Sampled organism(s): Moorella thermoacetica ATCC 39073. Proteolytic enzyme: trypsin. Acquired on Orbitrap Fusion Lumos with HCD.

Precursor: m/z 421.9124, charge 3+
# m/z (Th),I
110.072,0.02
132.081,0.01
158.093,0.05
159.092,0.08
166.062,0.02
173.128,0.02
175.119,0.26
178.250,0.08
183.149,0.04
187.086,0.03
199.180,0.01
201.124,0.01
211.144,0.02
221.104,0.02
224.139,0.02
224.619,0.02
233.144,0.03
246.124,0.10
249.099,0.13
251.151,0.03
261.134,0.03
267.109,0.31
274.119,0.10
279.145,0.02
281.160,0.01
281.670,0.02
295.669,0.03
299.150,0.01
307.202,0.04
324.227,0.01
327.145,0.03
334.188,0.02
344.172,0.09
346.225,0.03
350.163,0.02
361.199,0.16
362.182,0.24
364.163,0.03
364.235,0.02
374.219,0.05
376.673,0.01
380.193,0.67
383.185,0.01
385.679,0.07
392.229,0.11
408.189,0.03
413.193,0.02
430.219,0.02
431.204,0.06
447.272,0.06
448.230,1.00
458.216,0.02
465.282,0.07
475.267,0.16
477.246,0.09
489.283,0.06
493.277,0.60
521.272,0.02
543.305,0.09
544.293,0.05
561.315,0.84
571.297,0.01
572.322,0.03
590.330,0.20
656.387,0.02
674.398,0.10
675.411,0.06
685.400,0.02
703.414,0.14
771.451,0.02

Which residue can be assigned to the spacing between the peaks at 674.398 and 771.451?
That is a gap of 97.053, so it matches proline (P) (residue mass 97.053).

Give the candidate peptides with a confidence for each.
EHLLPLLSWR
Chance of being right: 0.99
Other contenders: nothing close

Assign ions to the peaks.
110.072 = Imm-H, 158.093 = y1-NH3, 159.092 = Imm-W, 173.128 = int. LS-CO, 175.119 = y1, 183.149 = int. LP-CO, 201.124 = int. LS, 211.144 = int. LP, 224.619 = y3²⁺, 246.124 = int. SW-CO, 249.099 = b2-H2O, 251.151 = int. HL, 267.109 = b2, 274.119 = int. SW, 281.160 = y4²⁺, 295.669 = b5²⁺, 324.227 = int. LLP, 344.172 = y2-NH3, 361.199 = y2, 362.182 = b3-H2O, 364.235 = int. HLL, 380.193 = b3, 430.219 = y3-H2O, 431.204 = y3-NH3, 448.230 = y3, 465.282 = a4, 475.267 = b4-H2O, 493.277 = b4, 543.305 = y4-H2O, 544.293 = y4-NH3, 561.315 = y4, 572.322 = b5-H2O, 590.330 = b5, 656.387 = y5-H2O, 674.398 = y5, 685.400 = b6-H2O, 703.414 = b6, 771.451 = y6

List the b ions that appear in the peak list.
b2, b3, b4, b5 and b6.

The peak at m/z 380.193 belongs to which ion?
The peak at m/z 380.193 belongs to b3, i.e. the first 3 residues (EHL), charge 1+.

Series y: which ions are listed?
y1, y2, y3, y4, y5 and y6.

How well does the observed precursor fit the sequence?
The error is +1.4 ppm relative to the theoretical m/z of 421.9118.